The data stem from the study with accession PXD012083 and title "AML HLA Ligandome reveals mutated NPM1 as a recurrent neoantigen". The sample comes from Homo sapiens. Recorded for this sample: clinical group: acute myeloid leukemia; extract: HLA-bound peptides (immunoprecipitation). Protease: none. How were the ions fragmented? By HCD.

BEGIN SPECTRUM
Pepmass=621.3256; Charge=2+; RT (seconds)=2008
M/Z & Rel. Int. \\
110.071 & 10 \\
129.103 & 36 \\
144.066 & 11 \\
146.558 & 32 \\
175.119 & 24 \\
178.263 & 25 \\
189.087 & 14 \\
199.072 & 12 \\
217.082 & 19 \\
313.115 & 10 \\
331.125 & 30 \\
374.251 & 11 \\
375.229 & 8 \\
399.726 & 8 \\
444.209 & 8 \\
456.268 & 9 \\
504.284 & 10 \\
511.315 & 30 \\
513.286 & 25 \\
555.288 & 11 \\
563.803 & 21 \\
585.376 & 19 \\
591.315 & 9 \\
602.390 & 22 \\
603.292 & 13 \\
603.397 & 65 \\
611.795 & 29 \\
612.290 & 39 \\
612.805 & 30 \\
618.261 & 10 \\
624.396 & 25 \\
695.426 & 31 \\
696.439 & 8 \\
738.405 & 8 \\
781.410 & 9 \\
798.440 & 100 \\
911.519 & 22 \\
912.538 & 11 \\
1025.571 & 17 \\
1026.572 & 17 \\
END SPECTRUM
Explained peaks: 175.119 = y1 +R | 374.251 = y3 +AK | 511.315 = y4 +H | 624.396 = y5 +I | 695.426 = y6 +A | 798.440 = y7 +C | 399.726 = y7(2+) | 911.519 = y8 +L | 456.268 = y8(2+) | 1025.571 = y9 +N | 513.286 = y9(2+) | 563.803 = y10(2+) +T | 217.082 = b2 +DT | 331.125 = b3 +N | 444.209 = b4 +L | 618.261 = b6 +CA | 781.410 = y7-17 | 555.288 = y10-17(2+) | 199.072 = b2-18 | 313.115 = b3-18 | 189.087 = a2 | 612.805 = precursor-17(2+) | 110.071 = Imm-H | 1026.572 = y9 13C
Ranking:
- DTNLCAIHAKR [firm]
Elemental formula: C51H88N18O16S; Theoretical neutral mass: 1240.6346 Da; Bonds covered: 9 of 10; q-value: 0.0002; Order taken from the database: A9-K10